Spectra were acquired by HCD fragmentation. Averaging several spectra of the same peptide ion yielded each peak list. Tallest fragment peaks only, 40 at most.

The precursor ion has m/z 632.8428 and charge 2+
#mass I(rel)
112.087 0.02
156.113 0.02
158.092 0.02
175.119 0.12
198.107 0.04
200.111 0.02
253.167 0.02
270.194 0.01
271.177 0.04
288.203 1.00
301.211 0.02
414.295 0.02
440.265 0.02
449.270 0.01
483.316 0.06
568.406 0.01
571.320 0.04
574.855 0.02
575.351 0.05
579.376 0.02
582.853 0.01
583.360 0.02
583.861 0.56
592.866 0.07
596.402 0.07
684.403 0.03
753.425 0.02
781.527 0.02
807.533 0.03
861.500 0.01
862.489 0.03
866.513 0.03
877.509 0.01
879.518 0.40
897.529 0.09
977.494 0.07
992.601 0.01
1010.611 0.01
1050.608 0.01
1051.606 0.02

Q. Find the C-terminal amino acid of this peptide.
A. Arginine (R)

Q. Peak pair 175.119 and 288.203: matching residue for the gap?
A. gap=113.084; residue=leucine or isoleucine (L/I); residue mass=113.084

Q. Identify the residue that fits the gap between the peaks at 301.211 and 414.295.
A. Difference 113.084, in line with leucine or isoleucine (L/I) (residue mass 113.084).

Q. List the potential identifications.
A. (+144.10)-RLS(+79.97)LPADIR, very likely or (+144.10)-QLPVVT(+79.97)DIR, long shot

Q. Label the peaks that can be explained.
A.
y1	175.12
y2	288.20
y5	571.32
y6	684.40
b1	301.21
b2	414.30
b7	977.49
y1-NH3	158.09
y2-H2O	270.19
y2-NH3	271.18
y7-H3PO4	753.43
y8-H3PO4	866.51
b3-H3PO4	483.32
b4-H3PO4	596.40
b7-H3PO4	879.52
b7-H3PO4++	440.27
b8-H3PO4	992.60
parent-H3PO4++	583.86
immonium R-NH3	112.09

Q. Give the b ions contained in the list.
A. b1, b2 and b7.

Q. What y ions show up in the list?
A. y1, y2, y5 and y6.

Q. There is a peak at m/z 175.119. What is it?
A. m/z 175.119 corresponds to y1, i.e. the last residue (R), charge 1+.